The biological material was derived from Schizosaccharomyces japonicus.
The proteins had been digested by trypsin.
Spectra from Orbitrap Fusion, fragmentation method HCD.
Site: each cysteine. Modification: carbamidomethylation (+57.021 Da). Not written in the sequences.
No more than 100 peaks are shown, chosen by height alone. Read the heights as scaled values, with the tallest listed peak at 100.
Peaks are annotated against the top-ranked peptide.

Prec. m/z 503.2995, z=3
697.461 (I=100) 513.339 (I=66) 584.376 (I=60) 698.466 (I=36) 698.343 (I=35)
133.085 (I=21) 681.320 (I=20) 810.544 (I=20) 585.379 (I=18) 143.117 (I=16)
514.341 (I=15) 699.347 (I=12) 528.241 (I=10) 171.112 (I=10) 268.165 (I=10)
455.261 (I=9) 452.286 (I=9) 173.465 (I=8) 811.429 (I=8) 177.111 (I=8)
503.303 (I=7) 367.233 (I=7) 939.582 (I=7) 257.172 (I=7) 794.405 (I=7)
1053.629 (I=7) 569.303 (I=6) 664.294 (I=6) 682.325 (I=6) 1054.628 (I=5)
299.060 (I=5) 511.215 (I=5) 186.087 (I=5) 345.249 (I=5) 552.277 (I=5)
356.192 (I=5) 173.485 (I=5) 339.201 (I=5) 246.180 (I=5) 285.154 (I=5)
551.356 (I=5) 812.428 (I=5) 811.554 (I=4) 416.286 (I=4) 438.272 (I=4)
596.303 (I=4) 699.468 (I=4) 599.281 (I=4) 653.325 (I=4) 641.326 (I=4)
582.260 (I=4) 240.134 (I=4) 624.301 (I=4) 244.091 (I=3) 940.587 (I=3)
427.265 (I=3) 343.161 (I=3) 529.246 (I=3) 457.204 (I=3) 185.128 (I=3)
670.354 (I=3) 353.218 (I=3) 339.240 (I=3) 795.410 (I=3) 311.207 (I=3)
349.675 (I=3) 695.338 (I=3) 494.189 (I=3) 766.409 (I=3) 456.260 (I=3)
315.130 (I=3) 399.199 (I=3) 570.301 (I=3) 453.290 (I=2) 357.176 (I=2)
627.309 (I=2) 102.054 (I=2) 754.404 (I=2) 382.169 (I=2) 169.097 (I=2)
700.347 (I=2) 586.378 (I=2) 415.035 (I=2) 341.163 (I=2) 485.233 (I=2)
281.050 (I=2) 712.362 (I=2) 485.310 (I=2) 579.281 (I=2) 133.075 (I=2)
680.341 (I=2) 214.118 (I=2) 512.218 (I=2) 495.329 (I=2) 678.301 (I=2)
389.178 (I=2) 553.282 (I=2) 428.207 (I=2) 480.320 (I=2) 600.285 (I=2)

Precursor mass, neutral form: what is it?
1506.877 Da, the result of (m/z minus 1.00728) times 3.

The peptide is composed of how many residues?
It contains 15 residues.

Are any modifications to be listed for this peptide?
No reportable modification.

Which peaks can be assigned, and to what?
mz,ion
102.054,Imm-E
143.117,a2
169.097,internal AP
171.112,b2
185.128,internal IA
186.087,internal AN
214.118,internal NV
240.134,internal APA
244.091,internal NE
246.180,y2
257.172,y5^2+
268.165,internal PAV
285.154,internal VAN
339.201,internal APAV
343.161,internal VNE
345.249,y3
353.218,internal IAPA
356.192,b4
357.176,internal NEI
367.233,internal PAVV
399.199,internal ANVN
416.286,y4
427.265,a5
455.261,b5
456.260,b5 iso1
457.204,internal NVNE
513.339,y5
514.341,y5 iso1
552.277,b6-NH3
553.282,b6-NH3 iso1
569.303,b6
570.301,b6 iso1
584.376,y6
585.379,y6 iso1
586.378,y6 iso2
670.354,a7
680.341,b7-H2O
681.320,b7-NH3
682.325,b7-NH3 iso1
697.461,y7
698.343,b7
698.466,y7 iso1
699.347,b7 iso1
699.468,y7 iso2
700.347,b7 iso2
794.405,b8-NH3
795.410,b8-NH3 iso1
810.544,y8
811.429,b8
811.554,y8 iso1
812.428,b8 iso1
939.582,y9
940.587,y9 iso1
1053.629,y10
1054.628,y10 iso1

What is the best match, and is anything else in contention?
AVANVNEIIAPAVVK (prob. 0.99)

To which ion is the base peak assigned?
The peak at m/z 697.461 comes from y7, that is, the last 7 residues (IAPAVVK), charge 1+.